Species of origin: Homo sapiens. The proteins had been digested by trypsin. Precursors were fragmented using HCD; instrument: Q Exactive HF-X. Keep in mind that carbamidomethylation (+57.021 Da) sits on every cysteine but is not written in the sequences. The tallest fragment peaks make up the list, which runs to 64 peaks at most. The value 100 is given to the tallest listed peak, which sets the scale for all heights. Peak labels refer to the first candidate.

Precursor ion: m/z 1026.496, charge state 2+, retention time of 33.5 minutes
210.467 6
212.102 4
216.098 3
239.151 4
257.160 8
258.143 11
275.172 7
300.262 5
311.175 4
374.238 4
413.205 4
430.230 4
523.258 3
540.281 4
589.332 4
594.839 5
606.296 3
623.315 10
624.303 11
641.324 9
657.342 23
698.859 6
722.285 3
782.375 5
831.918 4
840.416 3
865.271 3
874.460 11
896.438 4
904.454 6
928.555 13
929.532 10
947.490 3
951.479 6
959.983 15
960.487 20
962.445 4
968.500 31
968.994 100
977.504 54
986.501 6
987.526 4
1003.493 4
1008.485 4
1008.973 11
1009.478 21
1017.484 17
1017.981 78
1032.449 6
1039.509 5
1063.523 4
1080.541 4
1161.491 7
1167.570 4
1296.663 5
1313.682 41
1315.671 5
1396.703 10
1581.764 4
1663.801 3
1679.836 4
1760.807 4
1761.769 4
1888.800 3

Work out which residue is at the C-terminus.
Residue: lysine (K).

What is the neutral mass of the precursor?
2050.977 Da, i.e. (m/z − 1.00728) × 2.

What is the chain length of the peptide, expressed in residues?
A total of 18 residues.

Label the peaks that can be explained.
275.172 (y2 +QK); 374.238 (y3 +V); 589.332 (y5 +SQ); 874.460 (y8 +PST); 1003.493 (y9 +E); 1313.682 (y12 +PGR); 657.342 (y12(2+)); 962.445 (y17(2+)); 216.098 (b2 +QS); 430.230 (b4 +LT); 257.160 (y2-H2O); 258.143 (y2-NH3); 1296.663 (y12-NH3); 1396.703 (y13-H3PO4); 698.859 (y13-H3PO4(2+)); 311.175 (b3-H2O); 413.205 (b4-NH3); 540.281 (b5-H2O); 641.324 (b6-H3PO4); 722.285 (b6-NH3); 1032.449 (b9-NH3); 1080.541 (b10-H3PO4); 1161.491 (b10-NH3); 1679.836 (b16-H3PO4); 1760.807 (b16-NH3); 840.416 (b16-H3PO4(2+)); 904.454 (b17-H3PO4(2+)); 977.504 (precursor-H3PO4(2+)); 1017.484 (precursor-H2O(2+)); 1017.981 (precursor-NH3(2+))

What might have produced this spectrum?
QSLTQT[+79.9663]PGREPSTSQVQK
Confidence: 99%

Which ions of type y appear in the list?
y2, y3, y5, y8, y9, y12 and y17.

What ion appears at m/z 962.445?
The peak at m/z 962.445 is y17(2+): the last 17 residues (SLTQTPGREPSTSQVQK), charge 2+.

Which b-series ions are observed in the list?
b2 and b4.

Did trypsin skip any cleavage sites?
Number missed: 1, directly after R9.